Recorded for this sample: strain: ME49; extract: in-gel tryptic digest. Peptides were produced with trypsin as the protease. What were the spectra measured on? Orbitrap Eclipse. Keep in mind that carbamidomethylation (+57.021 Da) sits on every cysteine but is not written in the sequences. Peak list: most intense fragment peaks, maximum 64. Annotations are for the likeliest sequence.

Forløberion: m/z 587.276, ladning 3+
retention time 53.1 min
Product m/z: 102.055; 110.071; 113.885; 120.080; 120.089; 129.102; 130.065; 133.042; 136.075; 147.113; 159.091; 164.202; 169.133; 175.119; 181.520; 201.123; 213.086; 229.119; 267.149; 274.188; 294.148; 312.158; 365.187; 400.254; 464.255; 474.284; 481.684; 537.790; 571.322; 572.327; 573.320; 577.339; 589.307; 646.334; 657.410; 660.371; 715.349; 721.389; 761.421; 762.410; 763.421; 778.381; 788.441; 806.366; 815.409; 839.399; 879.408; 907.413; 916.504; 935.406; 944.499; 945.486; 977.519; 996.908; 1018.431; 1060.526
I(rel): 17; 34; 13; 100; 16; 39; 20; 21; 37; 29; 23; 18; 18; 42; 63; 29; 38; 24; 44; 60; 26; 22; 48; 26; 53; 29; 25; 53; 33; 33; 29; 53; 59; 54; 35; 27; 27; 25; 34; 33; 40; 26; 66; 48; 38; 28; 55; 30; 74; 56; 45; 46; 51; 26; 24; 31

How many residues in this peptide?
It has 15 residues.

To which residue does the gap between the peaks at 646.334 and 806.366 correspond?
The gap amounts to 160.032; the matching residue is cysteine (C) with carbamidomethylation at residue mass 160.031.

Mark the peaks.
y1 +K	147.11
y2 +M(+15.99)	294.15
y3 +A	365.19
y4 +V	464.26
y5 +I	577.34
b4	474.28
b5 +D	589.31
b6 +G	646.33
b7 +C	806.37
b8 +E	935.41
y1-H2O	129.10
y4-CH4SO	400.25
y7-CH4SO	761.42
b9-H2O	1018.43
a8	907.41
imm(E)	102.06
imm(F)	120.08
imm(C(cam))	133.04

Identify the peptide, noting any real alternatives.
RFGLDGCETM(+15.99)IVAM(+15.99)K
Conf.: high
Other candidates: none

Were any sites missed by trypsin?
1 (after R1).

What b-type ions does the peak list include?
b4, b5, b6, b7 and b8.